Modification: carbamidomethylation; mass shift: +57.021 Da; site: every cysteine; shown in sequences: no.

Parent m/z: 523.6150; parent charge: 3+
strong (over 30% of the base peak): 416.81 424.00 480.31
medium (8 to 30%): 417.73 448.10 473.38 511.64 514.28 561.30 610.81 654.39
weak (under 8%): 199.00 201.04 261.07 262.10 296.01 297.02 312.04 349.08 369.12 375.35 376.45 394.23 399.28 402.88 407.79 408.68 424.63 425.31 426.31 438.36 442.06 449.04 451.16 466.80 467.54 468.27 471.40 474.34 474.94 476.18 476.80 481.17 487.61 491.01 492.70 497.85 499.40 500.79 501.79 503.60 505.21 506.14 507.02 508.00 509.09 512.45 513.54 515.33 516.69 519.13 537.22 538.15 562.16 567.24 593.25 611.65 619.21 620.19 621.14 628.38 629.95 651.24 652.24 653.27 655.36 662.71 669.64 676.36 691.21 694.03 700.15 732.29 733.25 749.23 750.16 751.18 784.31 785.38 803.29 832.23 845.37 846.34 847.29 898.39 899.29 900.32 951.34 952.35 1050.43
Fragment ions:
262.10: y2
349.08: y3
448.10: y4
519.13: y5
438.36: y8²⁺
296.01: b3
951.34: b9
561.30: b11²⁺
610.81: b12²⁺
654.39: b13²⁺
449.04: y4+i
Putative peptide: VPVPAETQEVAVSSR, probability 90%
Formula: C67H113N19O24 | Mass error: +1.6 ppm | Cleavages seen: 7 of 14 | Observed mass: 1567.823 Da | Order taken from the database: V1-V3, P4-T7, Q8-E9, S14-R15

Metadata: Proteolysis was carried out with trypsin. Dissociation method: CID. Fragment m/z values are accurate only to about 0.5.